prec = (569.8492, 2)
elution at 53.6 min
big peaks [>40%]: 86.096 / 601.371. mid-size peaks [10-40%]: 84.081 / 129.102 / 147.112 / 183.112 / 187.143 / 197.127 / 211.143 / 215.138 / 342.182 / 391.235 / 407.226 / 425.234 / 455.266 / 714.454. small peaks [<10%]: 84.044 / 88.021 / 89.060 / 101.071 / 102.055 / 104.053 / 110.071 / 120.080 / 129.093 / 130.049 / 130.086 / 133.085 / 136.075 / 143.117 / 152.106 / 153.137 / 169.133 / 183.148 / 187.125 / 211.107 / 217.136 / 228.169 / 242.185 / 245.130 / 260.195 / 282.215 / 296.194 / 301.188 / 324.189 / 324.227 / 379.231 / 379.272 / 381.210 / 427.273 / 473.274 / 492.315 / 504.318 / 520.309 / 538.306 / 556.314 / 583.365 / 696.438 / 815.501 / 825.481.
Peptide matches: {"[Gln->pyro-Glu]-QVLTLPLMLK": "99%"}
Calculated monoisotopic mass: 1137.6832 Da
Explained intensity: 89%
Backbone bonds with an ion: 8 of 9
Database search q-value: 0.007
Protein match: Copine-1 (CPNE1, Q99829)
Position in protein: 108-117
Organism: Homo sapiens
Matched peaks: {"a1": 84.044, "imm. K-NH3": 84.081, "imm. L/I": 86.096, "imm. Q": 101.071, "imm. M": 104.053, "y1-H2O": 129.102, "y1-NH3": 130.086, "y1": 147.112, "a2": 183.112, "int(LP-CO)": 183.148, "int(LT-CO)": 187.143, "int(LT-H2O)": 197.127, "b2": 211.107, "int(LP)": 211.143, "int(LT)": 215.138, "int(LM-CO)": 217.136, "y2-H2O": 242.185, "int(LM)": 245.130, "y2": 260.195, "a3": 296.194, "y5++": 301.188, "b3": 324.189, "int(LPL)": 324.227, "int(PLM)": 342.182, "y3": 391.235, "b4-H2O": 407.226, "b4": 425.234, "int(LPLM)": 455.266, "y4": 504.318, "b5-H2O": 520.309, "y5": 601.371, "y6": 714.454, "y7": 815.501}

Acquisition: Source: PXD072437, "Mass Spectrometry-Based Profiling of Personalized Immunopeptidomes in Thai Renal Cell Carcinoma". This sample is of Homo sapiens origin. Immunopeptidomes of renal cell carcinoma tumours from 13 patients were profiled to find tumour-specific HLA class I ligands and neoantigens. Patient exome sequencing gave personalised protein databases. Peptides were identified by database search and de novo sequencing, and each tumour's peptides were fractionated and run as a fraction series. Tissue pulverised and lysed; HLA class I complexes immunopurified with W6/32 antibody on Protein G; peptides eluted in 10% acetic acid; offline RP-HPLC into 11 pooled fractions; nano LC-MS/MS on Q Exactive, label-free. Recorded for this sample: material: kidney tumour tissue; clinical group: renal cell carcinoma; extract: HLA class I immunopeptides (W6/32 immunoprecipitation); fraction: 11. There was no protease digestion in this experiment. Tandem mass spectra were obtained on Q Exactive HF.